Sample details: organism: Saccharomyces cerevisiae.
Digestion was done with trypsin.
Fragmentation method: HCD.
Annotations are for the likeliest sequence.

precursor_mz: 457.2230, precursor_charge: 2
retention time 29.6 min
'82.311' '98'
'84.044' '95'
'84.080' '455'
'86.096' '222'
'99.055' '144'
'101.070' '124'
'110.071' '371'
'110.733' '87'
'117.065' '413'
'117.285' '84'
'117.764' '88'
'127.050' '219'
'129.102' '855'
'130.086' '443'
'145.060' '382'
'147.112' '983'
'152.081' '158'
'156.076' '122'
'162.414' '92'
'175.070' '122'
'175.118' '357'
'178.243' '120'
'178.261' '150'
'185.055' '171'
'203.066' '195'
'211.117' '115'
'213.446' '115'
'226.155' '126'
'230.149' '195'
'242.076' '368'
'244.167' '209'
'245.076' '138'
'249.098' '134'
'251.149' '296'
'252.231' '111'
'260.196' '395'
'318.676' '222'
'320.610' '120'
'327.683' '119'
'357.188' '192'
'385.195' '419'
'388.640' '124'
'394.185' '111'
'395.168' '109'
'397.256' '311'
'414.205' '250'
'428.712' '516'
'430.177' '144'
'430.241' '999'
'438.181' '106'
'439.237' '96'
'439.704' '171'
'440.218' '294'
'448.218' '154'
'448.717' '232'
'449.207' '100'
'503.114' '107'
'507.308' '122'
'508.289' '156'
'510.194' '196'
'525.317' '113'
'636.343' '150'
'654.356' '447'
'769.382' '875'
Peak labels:
- y1, 147.112
- y2, 260.196
- y3, 397.256
- y4, 525.317
- y5, 654.356
- y5 2+, 327.683
- y6, 769.382
- y6 2+, 385.195
- y7 2+, 428.712
- b2, 145.060
- y1-H2O, 129.102
- y1-NH3, 130.086
- y4-NH3, 508.289
- y5-H2O, 636.343
- y5-H2O 2+, 318.676
- b2-H2O, 127.050
- b3-H2O, 242.076
- a2, 117.065
- prec-H2O 2+, 448.218
- int. SD-CO, 175.070
- int. SD-H2O, 185.055
- int. SD, 203.066
- int. DE, 245.076
- int. HL, 251.149
- int. EQH, 395.168
- int. DEQH, 510.194
- immonium E-H2O, 84.044
- immonium K-NH3, 84.080
- immonium L/I, 86.096
- immonium Q, 101.070
- immonium H, 110.071
Suggested sequence: GSDEQHLK
Confidence in the match: 0.99
Modified residues: none
Molecular formula: C37H60N12O15
Mass error: +1.5 ppm
Explained intensity: 64%
Bond coverage: 7 of 7